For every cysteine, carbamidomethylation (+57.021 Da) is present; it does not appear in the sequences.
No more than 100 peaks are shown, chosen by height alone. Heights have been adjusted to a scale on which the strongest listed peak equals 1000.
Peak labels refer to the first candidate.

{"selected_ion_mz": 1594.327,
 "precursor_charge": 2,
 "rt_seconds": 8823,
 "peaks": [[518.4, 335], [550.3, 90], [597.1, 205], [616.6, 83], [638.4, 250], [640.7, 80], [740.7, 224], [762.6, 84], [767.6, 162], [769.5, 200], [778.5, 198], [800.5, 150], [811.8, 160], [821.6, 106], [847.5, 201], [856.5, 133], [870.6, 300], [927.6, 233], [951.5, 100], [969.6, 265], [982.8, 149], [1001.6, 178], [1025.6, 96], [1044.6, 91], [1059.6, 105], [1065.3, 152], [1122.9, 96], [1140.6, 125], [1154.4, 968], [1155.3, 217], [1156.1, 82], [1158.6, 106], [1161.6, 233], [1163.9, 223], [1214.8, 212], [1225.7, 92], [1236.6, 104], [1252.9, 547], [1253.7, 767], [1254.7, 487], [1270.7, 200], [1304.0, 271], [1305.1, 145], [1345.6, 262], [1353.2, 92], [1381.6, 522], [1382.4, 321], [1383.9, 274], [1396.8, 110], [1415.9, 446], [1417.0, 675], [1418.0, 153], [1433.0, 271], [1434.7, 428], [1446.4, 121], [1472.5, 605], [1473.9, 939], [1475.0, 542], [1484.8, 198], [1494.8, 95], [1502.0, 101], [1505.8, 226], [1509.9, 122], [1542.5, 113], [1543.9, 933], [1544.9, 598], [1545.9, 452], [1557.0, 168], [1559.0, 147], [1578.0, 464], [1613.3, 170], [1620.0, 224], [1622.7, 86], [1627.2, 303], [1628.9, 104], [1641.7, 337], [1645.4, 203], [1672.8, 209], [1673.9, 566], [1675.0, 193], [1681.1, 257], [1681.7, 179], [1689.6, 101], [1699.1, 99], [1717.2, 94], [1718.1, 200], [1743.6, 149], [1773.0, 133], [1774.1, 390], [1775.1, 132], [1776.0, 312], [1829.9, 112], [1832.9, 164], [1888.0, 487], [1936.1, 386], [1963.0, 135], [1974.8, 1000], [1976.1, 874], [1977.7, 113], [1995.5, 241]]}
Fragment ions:
638.4: y5
767.6: y6
856.5: b8
927.6: b9
1025.6: b10-NH3
1214.8: b12
1252.9: y11
1396.8: b14-H2O
1415.9: y12
1543.9: y14
1544.9: y14 isotope
1672.8: y15
1699.1: b17-NH3
1773.0: b18
1774.1: y16
1775.1: y16 isotope
1936.1: b19
Putative IDs:
- TLNVPFAIADATSLTEAGYVGDDVENILLR(+10) - highly likely
Calculated monoisotopic mass: 3186.6324 Da; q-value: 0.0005; From protein: ATP-dependent Clp protease ATP-binding subunit ClpX (clpX, A6QHK8); Location: 133-162; Protein's organism: Staphylococcus aureus; Neutral mass: 3186.639 Da

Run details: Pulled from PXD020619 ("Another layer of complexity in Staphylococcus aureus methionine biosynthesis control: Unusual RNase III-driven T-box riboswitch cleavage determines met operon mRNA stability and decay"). Organism: Staphylococcus aureus subsp. aureus str. Newman. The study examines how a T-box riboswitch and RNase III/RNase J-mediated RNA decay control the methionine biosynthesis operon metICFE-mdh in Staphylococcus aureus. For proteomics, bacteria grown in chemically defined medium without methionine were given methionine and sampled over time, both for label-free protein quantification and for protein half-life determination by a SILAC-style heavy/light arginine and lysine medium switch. Enzyme: trypsin. Acquired with CID fragmentation. Fragment m/z values are accurate only to about 0.5.